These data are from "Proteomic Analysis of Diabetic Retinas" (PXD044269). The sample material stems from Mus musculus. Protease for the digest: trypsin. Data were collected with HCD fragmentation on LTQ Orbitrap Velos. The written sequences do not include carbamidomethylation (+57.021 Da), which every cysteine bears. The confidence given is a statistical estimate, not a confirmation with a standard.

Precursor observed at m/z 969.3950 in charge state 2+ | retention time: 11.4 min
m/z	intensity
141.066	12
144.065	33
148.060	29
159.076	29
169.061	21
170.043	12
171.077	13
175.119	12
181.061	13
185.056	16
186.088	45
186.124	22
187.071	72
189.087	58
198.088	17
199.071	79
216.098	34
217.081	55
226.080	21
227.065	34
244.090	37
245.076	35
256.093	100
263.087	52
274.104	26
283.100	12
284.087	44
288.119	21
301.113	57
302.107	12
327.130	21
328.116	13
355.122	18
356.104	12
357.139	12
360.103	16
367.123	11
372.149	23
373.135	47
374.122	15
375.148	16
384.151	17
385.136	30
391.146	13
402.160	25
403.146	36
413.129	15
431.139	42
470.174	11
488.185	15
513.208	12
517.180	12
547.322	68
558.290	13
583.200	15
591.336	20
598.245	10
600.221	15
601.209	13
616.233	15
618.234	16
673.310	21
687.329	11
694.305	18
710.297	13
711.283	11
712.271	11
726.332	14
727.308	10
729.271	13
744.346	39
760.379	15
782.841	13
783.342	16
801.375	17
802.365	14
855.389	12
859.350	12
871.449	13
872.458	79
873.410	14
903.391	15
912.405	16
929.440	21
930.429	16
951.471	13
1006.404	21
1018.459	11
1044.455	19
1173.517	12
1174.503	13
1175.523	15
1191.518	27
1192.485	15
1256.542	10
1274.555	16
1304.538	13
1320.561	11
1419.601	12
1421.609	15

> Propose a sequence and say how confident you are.
- DTGENTEGKKDEDAGQDE [firm, 99%]

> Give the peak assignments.
- y_1, 148.060
- y_2, 263.087
- y_3, 391.146
- y_9, 1006.404
- y_11, 1191.518
- y_12, 1320.561
- y_13, 1421.609
- b_2, 217.081
- b_3, 274.104
- b_4, 403.146
- b_5, 517.180
- b_6, 618.234
- b_11, 1175.523
- b_12, 1304.538
- b_13, 1419.601
- b_13^2, 710.297
- y_2-H2O, 245.076
- y_3-H2O, 373.135
- y_3-NH3, 374.122
- y_4-NH3, 431.139
- y_6-H2O, 616.233
- y_11-H2O, 1173.517
- y_11-NH3, 1174.503
- b_2-H2O, 199.071
- b_3-H2O, 256.093
- b_4-H2O, 385.136
- b_6-H2O, 600.221
- b_6-NH3, 601.209
- b_7-H2O, 729.271
- a_2, 189.087
- a_4, 375.148
- int(TGE), 288.119
- int(GEN), 301.113
- int(DED), 360.103
- int(DAGQ), 372.149
- int(TGEN), 402.160

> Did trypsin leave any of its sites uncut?
No cut occurred after K9 and K10, so the count is 2.